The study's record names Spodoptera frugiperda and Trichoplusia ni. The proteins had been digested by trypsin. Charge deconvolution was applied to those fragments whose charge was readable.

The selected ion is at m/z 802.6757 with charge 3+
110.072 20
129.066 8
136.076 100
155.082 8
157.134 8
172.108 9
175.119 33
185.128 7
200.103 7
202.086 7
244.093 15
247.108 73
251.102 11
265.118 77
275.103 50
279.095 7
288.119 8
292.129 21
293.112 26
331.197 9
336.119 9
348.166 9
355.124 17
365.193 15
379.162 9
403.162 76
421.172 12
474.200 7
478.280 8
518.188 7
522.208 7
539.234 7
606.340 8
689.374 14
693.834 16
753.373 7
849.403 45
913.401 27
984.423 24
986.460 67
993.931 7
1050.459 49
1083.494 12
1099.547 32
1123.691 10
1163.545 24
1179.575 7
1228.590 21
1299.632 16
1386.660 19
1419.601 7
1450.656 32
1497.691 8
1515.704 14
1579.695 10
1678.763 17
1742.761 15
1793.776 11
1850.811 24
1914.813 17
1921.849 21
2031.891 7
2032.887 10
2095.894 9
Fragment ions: 110.072 imm H; 129.066 internal AG; 136.076 imm Y; 172.108 internal QA-CO; 175.119 y1; 200.103 internal QA; 244.093 internal AGD; 251.102 internal DY-CO; 265.118 a2; 275.103 b2-H2O; 279.095 internal DY; 288.119 internal ESA; 292.129 internal YQ; 293.112 b2; 336.119 internal GDY; 348.166 y2-NH3; 365.193 y2; 403.162 b3-H2O; 421.172 b3; 474.200 b4-H2O; 478.280 y3; 606.340 y4; 689.374 y5-CH4SO; 753.373 y5; 849.403 y6-CH4SO; 913.401 y6; 984.423 y16-H2O++; 986.460 y7-CH4SO; 1050.459 y7; 1099.547 y8-CH4SO; 1163.545 y8; 1228.590 y9-CH4SO; 1299.632 y10-CH4SO; 1386.660 y11-CH4SO; 1450.656 y11; 1515.704 y12-CH4SO; 1579.695 y12; 1678.763 y13-CH4SO; 1742.761 y13; 1850.811 y15-CH4SO; 1914.813 y15; 1921.849 y16-CH4SO; 2095.894 y17-H2O
Call: EYQAGDYESAELHC[Carbamidomethyl]M[Oxidation]QLW[Trp->Kynurenin]R
Reliability: good, 90%
Other contenders: nothing close
Chemical formula: C102H148N28O36S2
Precursor mass error: +0.0 ppm
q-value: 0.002